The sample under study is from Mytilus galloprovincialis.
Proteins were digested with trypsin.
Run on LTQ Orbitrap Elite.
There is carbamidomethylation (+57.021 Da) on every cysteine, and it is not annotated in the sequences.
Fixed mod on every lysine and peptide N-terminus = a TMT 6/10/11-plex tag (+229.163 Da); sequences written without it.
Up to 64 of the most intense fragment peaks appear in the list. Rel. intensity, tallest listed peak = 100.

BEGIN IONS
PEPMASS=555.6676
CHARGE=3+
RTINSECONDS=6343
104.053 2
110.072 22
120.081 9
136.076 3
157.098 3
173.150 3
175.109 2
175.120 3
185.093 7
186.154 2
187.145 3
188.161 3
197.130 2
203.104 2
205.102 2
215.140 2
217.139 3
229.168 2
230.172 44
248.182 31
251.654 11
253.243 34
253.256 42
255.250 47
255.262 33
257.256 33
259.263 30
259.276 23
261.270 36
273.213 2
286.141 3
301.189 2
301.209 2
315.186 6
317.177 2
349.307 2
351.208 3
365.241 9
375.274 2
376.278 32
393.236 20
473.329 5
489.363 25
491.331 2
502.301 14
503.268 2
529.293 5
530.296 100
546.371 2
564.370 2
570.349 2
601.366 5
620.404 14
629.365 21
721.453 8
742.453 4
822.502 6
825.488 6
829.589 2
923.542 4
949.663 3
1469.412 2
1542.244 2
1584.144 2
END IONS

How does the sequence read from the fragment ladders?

A precursor at m/z 555.6676 with charge 3+ means a neutral mass of 1663.981 Da.

Series: y; read from: C-terminus; start: water plus a proton (19.018):
y1 376.278: +357.260 = K(+229.16)
y2 489.363: +113.085 = L/I
y3 620.404: +131.041 = M
y4 721.453: +101.049 = T
y5 822.502: +101.049 = T
y6 923.542: +101.040 = T
Difference between MH+ and the last y ion: 741.45 = a stretch of undetermined residues

Beginning at a proton (1.007), read the b ions from the N-terminus:
b1 393.236: +392.229 = Y with the terminal +229.16
b2 530.296: +137.060 = H
b3 629.365: +99.069 = V
b4 742.453: +113.088 = L/I

The matched sequence, YHVLTTTMIK, has a theoretical mass of 1663.974 Da. Note that the steps do not separate L from I.

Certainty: 0.99
Ions assigned: 104.053 is imm. M, 110.072 is imm. H, 136.076 is imm. Y, 230.172 is whole tag, 315.186 is b3 2+, 365.241 is a1, 376.278 is y1, 393.236 is b1, 489.363 is y2, 502.301 is a2, 530.296 is b2, 601.366 is a3, 620.404 is y3, 629.365 is b3, 721.453 is y4, 742.453 is b4, 822.502 is y5, 825.488 is b5-H2O, 923.542 is y6